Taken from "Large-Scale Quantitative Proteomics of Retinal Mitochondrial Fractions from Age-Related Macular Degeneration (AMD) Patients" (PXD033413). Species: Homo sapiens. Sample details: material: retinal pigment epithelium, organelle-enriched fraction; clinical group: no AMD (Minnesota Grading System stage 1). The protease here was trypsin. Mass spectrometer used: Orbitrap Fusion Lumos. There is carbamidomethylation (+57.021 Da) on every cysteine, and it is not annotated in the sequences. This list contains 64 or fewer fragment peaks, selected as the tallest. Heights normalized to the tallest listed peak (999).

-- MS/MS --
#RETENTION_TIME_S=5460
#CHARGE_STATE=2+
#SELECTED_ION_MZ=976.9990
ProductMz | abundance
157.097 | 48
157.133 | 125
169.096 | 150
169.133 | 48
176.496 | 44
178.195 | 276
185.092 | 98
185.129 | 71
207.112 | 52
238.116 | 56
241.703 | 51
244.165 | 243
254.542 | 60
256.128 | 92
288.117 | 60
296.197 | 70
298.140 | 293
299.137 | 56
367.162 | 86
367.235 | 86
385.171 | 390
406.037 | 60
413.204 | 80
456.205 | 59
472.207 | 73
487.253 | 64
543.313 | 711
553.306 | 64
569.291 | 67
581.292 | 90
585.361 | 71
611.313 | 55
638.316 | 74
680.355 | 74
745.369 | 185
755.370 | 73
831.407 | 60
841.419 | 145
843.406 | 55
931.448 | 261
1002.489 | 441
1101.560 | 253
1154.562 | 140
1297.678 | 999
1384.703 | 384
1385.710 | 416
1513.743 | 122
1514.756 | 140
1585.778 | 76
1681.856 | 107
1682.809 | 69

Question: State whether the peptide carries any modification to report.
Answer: Modifications to report: none.

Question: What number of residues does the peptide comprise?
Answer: Peptide length = 19 residues.

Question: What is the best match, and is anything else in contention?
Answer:
1) ALSPAESPVVAWSDPTTPK (0.99)

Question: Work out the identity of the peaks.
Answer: 244.165 -> y2 | 543.313 -> y5 | 745.369 -> y7 | 931.448 -> y8 | 1002.489 -> y9 | 1101.560 -> y10 | 1297.678 -> y12 | 1384.703 -> y13 | 1513.743 -> y14 | 1681.856 -> y16 | 841.419 -> y16^2 | 185.129 -> b2 | 569.291 -> b6 | 638.316 -> b7-18 | 157.133 -> a2 | 157.097 -> internal SP-28 | 169.096 -> internal PA | 185.092 -> internal SP | 238.116 -> internal SPA-18 | 256.128 -> internal SPA | 288.117 -> internal AES | 296.197 -> internal PVV | 298.140 -> internal PAE | 367.235 -> internal PVVA | 385.171 -> internal SPAE | 413.204 -> internal ESPV | 581.292 -> internal PAESPV | 1385.710 -> y13+i | 1514.756 -> y14+i